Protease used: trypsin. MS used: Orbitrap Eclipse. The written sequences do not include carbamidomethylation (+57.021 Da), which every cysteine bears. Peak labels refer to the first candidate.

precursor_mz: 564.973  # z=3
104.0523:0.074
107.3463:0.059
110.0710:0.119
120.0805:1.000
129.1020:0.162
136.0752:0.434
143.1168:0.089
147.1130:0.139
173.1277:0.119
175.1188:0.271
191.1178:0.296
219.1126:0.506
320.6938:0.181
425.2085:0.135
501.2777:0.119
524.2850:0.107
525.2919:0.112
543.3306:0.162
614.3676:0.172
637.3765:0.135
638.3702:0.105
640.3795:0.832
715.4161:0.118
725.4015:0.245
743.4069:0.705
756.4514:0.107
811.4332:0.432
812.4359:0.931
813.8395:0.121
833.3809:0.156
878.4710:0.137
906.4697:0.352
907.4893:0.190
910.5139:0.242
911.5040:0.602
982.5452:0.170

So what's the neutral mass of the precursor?
1691.897 Da [(m/z − 1.00728) × 3].

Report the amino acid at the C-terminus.
Residue: arginine (R).

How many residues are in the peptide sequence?
15 residues in total.

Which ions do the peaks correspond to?
| m/z | ion |
|---|---|
| 175.1188 | y1 |
| 543.3306 | y5 |
| 640.3795 | y6 |
| 320.6938 | y6(2+) |
| 501.2777 | b5 |
| 614.3676 | b6 |
| 743.4069 | b7 |
| 906.4697 | b8 |
| 120.0805 | b2-NH3(2+) |
| 725.4015 | b7-H2O |
| 715.4161 | a7 |
| 878.4710 | a8 |
| 136.0752 | imm(Y) |

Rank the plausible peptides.
RVSSALEYFPTAPVR (confidence 0.99)

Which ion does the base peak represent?
You are looking at b2-NH3(2+) at m/z 120.0805, which corresponds to the first 2 residues (RV), charge 2+ after loss of ammonia.

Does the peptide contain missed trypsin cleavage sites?
1; cleavage was missed after R1.